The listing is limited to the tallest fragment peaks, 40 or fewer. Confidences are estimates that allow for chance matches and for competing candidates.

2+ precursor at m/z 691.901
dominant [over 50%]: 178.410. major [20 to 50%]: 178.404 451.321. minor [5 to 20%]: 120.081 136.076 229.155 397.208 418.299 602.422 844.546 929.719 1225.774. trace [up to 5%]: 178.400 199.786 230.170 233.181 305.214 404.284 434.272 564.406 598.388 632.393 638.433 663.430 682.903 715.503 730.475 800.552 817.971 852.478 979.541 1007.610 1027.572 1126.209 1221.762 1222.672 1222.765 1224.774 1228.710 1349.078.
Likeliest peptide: (+304.21)-LAIIEYM(+15.99)PL
Certainty: 99%
Other candidates: nothing close
Modified residues: a TMTpro tag on the N-terminus and oxidation on M7
Monoisotopic mass: 1381.7852 Da
Bonds covered: 6 of 8
Specificity: one end was not made by the enzyme
Order taken from the database: A2-I3, P8-L9
Interpreted peaks:
229.16 y(2)
844.55 b(5)
602.42 b(3)
136.08 imm(Y)
418.30 b(1)
1007.61 b(6)
305.21 intact tag
715.50 b(4)

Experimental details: This one is from Homo sapiens. Sample conditions: strain: HCT116; material: cell lysate; extract: soluble fraction after 48-58 °C heat gradient; multiplexed treatments: water control, O-acetyl-ADP-ribose, ADP-ribose, nicotinamide, NAD, AMP (1 mM each). Digested with trypsin. Acquired on Orbitrap Fusion Lumos with HCD.